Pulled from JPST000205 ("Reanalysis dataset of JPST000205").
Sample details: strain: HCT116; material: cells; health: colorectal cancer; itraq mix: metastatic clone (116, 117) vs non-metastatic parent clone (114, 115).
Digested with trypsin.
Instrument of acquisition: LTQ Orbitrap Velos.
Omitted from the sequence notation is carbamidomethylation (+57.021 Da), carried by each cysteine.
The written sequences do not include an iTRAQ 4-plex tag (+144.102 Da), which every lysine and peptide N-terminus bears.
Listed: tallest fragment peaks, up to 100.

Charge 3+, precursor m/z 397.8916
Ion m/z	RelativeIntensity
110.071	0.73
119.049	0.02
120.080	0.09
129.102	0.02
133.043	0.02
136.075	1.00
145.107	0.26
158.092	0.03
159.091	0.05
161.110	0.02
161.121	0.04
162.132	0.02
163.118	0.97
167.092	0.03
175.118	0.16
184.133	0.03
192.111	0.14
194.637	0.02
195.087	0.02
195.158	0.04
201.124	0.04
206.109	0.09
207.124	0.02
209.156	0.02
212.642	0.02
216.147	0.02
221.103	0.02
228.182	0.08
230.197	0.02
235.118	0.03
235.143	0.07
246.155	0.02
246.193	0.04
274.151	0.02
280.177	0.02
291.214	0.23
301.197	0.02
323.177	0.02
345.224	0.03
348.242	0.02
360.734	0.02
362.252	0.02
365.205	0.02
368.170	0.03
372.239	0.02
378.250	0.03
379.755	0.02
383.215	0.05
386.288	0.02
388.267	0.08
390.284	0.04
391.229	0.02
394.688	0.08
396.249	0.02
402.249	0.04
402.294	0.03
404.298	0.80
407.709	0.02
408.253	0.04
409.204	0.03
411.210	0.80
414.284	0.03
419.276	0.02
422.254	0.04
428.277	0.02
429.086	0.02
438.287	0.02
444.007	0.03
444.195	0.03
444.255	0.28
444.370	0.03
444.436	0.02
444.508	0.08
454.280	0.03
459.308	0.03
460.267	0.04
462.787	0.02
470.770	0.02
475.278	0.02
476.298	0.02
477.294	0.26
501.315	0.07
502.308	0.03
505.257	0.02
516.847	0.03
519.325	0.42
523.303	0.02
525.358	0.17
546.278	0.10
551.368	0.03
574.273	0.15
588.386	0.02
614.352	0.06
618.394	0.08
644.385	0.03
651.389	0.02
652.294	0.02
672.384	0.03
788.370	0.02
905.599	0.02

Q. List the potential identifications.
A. EHYVDLK (99%)

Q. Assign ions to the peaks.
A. Imm-Y at 136.08 | y2 at 404.30 | b2 at 411.21 | Imm-H at 110.07 | y3 at 519.33 | y1 at 291.21 | b3 at 574.27 | a3 at 546.28 | b2^2+ at 206.11 | b5^2+ at 394.69 | y4 at 618.39 | y3-18 at 501.32 | a2 at 383.22 | y2-18 at 386.29 | b5 at 788.37 | b1 at 274.15 | a1 at 246.16 | y5^2+ at 391.23

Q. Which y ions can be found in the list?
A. y1, y2, y3, y4 and y5.

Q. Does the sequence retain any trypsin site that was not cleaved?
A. No missed cleavages.

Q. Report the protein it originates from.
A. Nucleoside diphosphate kinase A (NME1, P15531), residues 50 to 56 (not unique: other genes encoding it, 1).